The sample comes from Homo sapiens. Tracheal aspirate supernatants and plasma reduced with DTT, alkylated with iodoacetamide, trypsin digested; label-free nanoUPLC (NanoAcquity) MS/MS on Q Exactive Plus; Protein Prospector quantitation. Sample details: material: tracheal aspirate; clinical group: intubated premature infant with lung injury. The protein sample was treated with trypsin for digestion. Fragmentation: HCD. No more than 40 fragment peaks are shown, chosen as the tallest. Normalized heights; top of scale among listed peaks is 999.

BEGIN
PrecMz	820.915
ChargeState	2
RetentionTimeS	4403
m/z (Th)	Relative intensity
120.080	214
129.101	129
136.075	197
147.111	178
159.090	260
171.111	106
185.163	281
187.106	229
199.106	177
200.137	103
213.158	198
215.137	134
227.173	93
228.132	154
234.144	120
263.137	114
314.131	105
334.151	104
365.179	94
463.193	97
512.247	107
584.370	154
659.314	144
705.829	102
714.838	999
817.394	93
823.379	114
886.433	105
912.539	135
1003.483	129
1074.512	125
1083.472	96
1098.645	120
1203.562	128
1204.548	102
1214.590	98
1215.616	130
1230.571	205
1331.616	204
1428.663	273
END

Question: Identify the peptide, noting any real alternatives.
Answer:
1) IVPTDTQNIFFMSK | 99%

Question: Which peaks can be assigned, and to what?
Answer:
  120.080 Imm-F
  129.101 y1-H2O
  147.111 y1
  171.111 internal-PT-CO
  185.163 a2
  199.106 internal-PT
  200.137 internal-NI-CO
  213.158 b2
  228.132 internal-NI
  234.144 y2
  314.131 internal-PTD
  365.179 y3
  512.247 y4
  659.314 y5
  705.829 y12-H2O++
  714.838 y12++
  886.433 y7
  1230.571 y10
  1331.616 y11
  1428.663 y12

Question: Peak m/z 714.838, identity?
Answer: The peak at m/z 714.838 belongs to y12++, i.e. the last 12 residues (PTDTQNIFFMSK), charge 2+.

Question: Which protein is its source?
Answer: Alpha-1-antichymotrypsin (SERPINA3, P01011), residues 403 to 416.

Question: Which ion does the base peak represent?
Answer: It is y12++ at m/z 714.838: the last 12 residues (PTDTQNIFFMSK), charge 2+.